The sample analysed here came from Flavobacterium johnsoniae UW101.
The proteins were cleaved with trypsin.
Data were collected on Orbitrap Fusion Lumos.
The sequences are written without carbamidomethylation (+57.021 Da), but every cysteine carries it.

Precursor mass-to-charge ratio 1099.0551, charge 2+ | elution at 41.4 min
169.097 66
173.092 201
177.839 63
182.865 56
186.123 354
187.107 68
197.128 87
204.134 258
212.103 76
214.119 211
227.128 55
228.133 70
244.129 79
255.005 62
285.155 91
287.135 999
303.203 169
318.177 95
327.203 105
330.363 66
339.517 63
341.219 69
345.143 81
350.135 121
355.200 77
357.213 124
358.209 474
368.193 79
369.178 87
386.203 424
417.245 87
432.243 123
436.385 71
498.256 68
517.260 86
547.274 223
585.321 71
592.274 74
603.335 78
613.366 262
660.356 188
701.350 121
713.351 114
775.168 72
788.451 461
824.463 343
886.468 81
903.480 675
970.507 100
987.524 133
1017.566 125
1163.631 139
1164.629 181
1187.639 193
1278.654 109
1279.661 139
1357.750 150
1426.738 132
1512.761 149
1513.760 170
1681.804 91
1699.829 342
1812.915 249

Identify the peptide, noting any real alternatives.
TANVLGESFDFIN(deam)KIDEVGK
Match confidence: very high, 99%

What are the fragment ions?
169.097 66 none
173.092 201 b2
177.839 63 none
182.865 56 none
186.123 354 y2-H2O
187.107 68 y2-NH3
197.128 87 none
204.134 258 y2
212.103 76 none
214.119 211 NV internal
227.128 55 none
228.133 70 none
244.129 79 N(deam)K internal
255.005 62 none
285.155 91 ANV internal
287.135 999 b3
303.203 169 y3
318.177 95 none
327.203 105 NVL internal
330.363 66 none
339.517 63 none
341.219 69 none
345.143 81 none
350.135 121 SFD internal
355.200 77 none
357.213 124 IN(deam)K internal
358.209 474 a4
368.193 79 b4-H2O
369.178 87 b4-NH3
386.203 424 b4
417.245 87 none
432.243 123 y4
436.385 71 none
498.256 68 none
517.260 86 none
547.274 223 y5
585.321 71 none
592.274 74 none
603.335 78 none
613.366 262 none
660.356 188 y6
701.350 121 none
713.351 114 none
775.168 72 none
788.451 461 y7
824.463 343 none
886.468 81 none
903.480 675 y8
970.507 100 none
987.524 133 none
1017.566 125 none
1163.631 139 y10
1164.629 181 y10 M+1
1187.639 193 none
1278.654 109 y11
1279.661 139 y11 M+1
1357.750 150 none
1426.738 132 none
1512.761 149 y13
1513.760 170 y13 M+1
1681.804 91 y15-NH3
1699.829 342 none
1812.915 249 none

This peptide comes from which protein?
Endonuclease/exonuclease/phosphatase (Fjoh_0074, A5FNW0), residues 243 to 262.

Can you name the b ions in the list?
b2, b3 and b4.

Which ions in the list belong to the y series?
y2, y3, y4, y5, y6, y7, y8, y10, y11 and y13.